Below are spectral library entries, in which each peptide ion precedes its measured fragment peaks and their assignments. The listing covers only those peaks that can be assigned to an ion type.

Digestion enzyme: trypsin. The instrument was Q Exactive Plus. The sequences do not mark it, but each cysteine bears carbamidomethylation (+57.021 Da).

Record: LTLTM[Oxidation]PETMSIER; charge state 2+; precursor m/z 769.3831
- pico m/z 175.12, int. 5 (y1)
- pico m/z 187.14, int. 4 (a2)
- pico m/z 197.13, int. 4 (b2-H2O)
- pico m/z 215.14, int. 8 (b2)
- pico m/z 231.08, int. 2 (TM[Oxidation]-H2O internal)
- pico m/z 249.09, int. 5 (TM[Oxidation] internal)
- pico m/z 310.21, int. 7 (b3-H2O)
- pico m/z 344.16, int. 3 (LTM[Oxidation]-H2O internal)
- pico m/z 362.17, int. 2 (LTM[Oxidation] internal)
- pico m/z 411.26, int. 5 (b4-H2O)
- pico m/z 429.27, int. 3 (b4)
- pico m/z 463.22, int. 2 (TLTM[Oxidation] internal)
- pico m/z 504.27, int. 2 (y4)
- pico m/z 512.31, int. 1 (b5-CH4SO)
- pico m/z 548.31, int. 1 (a5)
- pico m/z 558.30, int. 4 (b5-H2O)
- pico m/z 576.30, int. 2 (b5)
- pico m/z 635.32, int. 2 (y5)
- pico m/z 653.31, int. 1 (y11-H2O++)
- pico m/z 703.83, int. 1 (y12-H2O++)
- pico m/z 736.37, int. 3 (y6)
- pico m/z 760.37, int. 1 (precursor-H2O++)
- pico m/z 865.41, int. 2 (y7)
- pico m/z 962.46, int. 100 (y8)
- pico m/z 1034.50, int. 4 (b9)
- pico m/z 1045.50, int. 3 (y9-CH4SO)
- pico m/z 1109.50, int. 20 (y9)
- pico m/z 1146.55, int. 9 (y10-CH4SO)
- pico m/z 1210.54, int. 10 (y10)
- pico m/z 1323.63, int. 6 (y11)
Chance of being right: 99%

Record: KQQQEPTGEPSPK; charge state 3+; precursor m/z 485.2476
- pico m/z 101.07, int. 19 (Imm-Q)
- pico m/z 102.06, int. 38 (Imm-E)
- pico m/z 129.10, int. 100 (y1-H2O)
- pico m/z 130.09, int. 17 (y1-NH3)
- pico m/z 147.11, int. 34 (y1)
- pico m/z 226.15, int. 15 (y2-H2O)
- pico m/z 240.14, int. 10 (b2-NH3)
- pico m/z 244.17, int. 74 (y2)
- pico m/z 385.21, int. 16 (b3)
- pico m/z 428.25, int. 47 (y4)
- pico m/z 496.26, int. 10 (b4-NH3)
- pico m/z 513.28, int. 20 (b4)
- pico m/z 614.32, int. 34 (y6)
- pico m/z 642.32, int. 12 (b5)
- pico m/z 715.36, int. 10 (y7)
- pico m/z 794.40, int. 14 (y8-H2O)
- pico m/z 812.41, int. 66 (y8)
- pico m/z 840.42, int. 9 (b7)
Chance of being right: 99%

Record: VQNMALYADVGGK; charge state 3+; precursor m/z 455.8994
- pico m/z 101.07, int. 19 (Imm-Q)
- pico m/z 104.05, int. 16 (Imm-M)
- pico m/z 129.10, int. 29 (y1-H2O)
- pico m/z 130.09, int. 12 (y1-NH3)
- pico m/z 136.08, int. 100 (Imm-Y)
- pico m/z 147.11, int. 17 (y1)
- pico m/z 204.13, int. 11 (y2)
- pico m/z 228.13, int. 9 (b2)
- pico m/z 261.16, int. 29 (y3)
- pico m/z 317.13, int. 11 (NMA internal)
- pico m/z 342.18, int. 14 (b3)
- pico m/z 350.13, int. 7 (YAD internal)
- pico m/z 360.22, int. 27 (y4)
- pico m/z 475.25, int. 28 (y5)
- pico m/z 544.26, int. 11 (b5)
- pico m/z 546.29, int. 52 (y6)
- pico m/z 657.33, int. 11 (b6)
- pico m/z 709.35, int. 46 (y7)
- pico m/z 822.43, int. 9 (y8)
Chance of being right: 99%